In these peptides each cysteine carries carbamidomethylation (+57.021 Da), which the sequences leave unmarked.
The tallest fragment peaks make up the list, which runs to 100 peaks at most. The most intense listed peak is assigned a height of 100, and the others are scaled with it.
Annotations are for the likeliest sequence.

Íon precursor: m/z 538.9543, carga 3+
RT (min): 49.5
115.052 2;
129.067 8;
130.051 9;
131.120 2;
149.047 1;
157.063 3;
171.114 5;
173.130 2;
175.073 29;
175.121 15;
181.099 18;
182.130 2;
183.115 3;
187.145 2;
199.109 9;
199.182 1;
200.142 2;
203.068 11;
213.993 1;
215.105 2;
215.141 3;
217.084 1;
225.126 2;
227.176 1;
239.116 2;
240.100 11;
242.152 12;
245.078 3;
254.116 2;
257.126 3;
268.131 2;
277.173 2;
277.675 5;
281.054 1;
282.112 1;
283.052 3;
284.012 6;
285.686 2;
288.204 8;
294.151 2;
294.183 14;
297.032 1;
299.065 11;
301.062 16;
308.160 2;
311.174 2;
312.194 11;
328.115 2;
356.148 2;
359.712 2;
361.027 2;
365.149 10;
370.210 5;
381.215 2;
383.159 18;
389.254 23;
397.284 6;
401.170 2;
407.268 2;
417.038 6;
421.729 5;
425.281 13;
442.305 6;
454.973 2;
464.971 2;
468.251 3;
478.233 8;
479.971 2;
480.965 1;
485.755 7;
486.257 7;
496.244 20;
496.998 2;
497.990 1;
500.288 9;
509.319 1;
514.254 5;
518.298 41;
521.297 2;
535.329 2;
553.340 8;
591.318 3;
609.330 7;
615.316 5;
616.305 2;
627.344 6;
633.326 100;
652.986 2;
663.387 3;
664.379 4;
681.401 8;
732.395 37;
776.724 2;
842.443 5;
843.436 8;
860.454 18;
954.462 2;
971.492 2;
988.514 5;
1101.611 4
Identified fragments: y1 = 175.121; y2 = 288.204; y3 = 389.254; y4 = 518.298; y5 = 633.326; y6 = 732.395; y7 = 860.454; y8 = 988.514; b2 = 203.068; b4 = 401.170; b5 = 514.254; b6 = 627.344; y4-18 = 500.288; y5-18 = 615.316; y5-17 = 616.305; y5-18(2+) = 308.160; y7-18 = 842.443; y7-17 = 843.436; y7-18(2+) = 421.729; y8-17 = 971.492; y8-18(2+) = 485.755; b3-18 = 282.112; b4-18 = 383.159; b5-18 = 496.244; b6-18 = 609.330; a2 = 175.073; a5 = 486.257; internal PT-28 = 171.114; internal PT-18 = 181.099; internal TI-28 = 187.145; internal PT = 199.109; internal IL-28 = 199.182; internal VD = 215.105; internal TI = 215.141; internal DE-28 = 217.084; internal IL = 227.176; internal LQ = 242.152; internal DE = 245.078; internal QQ = 257.126; internal PTI-18 = 294.183; internal PTI = 312.194; internal LQQ = 370.210; internal PTIL = 425.281; internal PTILQ = 553.340; internal PTILQQ = 681.401
Proposed sequence: DSPTILQQVDETLR (confident, 99%)
Mods: none
Intensity explained: 73%
Measured neutral mass: 1613.841 Da
Order taken from the database: D1-S2, P3-T4

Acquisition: Sample source (organism): Homo sapiens. Cleavage enzyme: trypsin. For these spectra the fragmentation method was HCD.